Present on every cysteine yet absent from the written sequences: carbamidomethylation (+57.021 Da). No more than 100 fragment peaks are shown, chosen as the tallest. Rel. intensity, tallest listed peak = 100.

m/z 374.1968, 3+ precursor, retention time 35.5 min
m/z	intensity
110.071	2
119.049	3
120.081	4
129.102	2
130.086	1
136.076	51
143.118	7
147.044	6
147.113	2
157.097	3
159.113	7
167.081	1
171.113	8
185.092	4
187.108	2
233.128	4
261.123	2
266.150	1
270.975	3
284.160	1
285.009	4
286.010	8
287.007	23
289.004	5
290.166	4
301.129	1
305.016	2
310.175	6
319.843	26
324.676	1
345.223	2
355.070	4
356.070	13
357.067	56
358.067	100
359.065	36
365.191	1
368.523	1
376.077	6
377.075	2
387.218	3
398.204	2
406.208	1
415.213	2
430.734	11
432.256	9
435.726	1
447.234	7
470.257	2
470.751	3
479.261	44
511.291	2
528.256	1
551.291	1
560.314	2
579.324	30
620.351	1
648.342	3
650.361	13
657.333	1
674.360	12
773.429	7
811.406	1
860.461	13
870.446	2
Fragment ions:
- 110.071: imm H
- 129.102: y1-H2O+
- 130.086: y1-NH3+
- 136.076: imm Y
- 147.113: y1+
- 233.128: a2+
- 261.123: b2+
- 266.150: internal PSV-H2O
- 284.160: internal PSV
- 310.175: y2+
- 319.843: y8+++
- 365.191: internal NIH
- 368.523: parent-NH3+++
- 387.218: y6++
- 398.204: internal PSVN
- 406.208: b7++
- 430.734: y7++
- 447.234: y3+
- 470.257: y8-H2O++
- 470.751: y8-NH3++
- 479.261: y8++
- 528.256: internal NIHY
- 560.314: y4+
- 648.342: internal PSVNIH
- 773.429: y6+
- 811.406: b7+
- 860.461: y7+
Putative peptide: YPSVNIHYK [0.99]
Molecular formula: C53H77N13O14 | Calculated mass: 1119.5713 Da | Mass error: -2.4 ppm | Matched intensity: 34% | Cleavages seen: 7 of 8 | Order not shown by the fragments: V4-N5

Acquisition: The sample was taken from Homo sapiens. MS2 fragmentation method: HCD.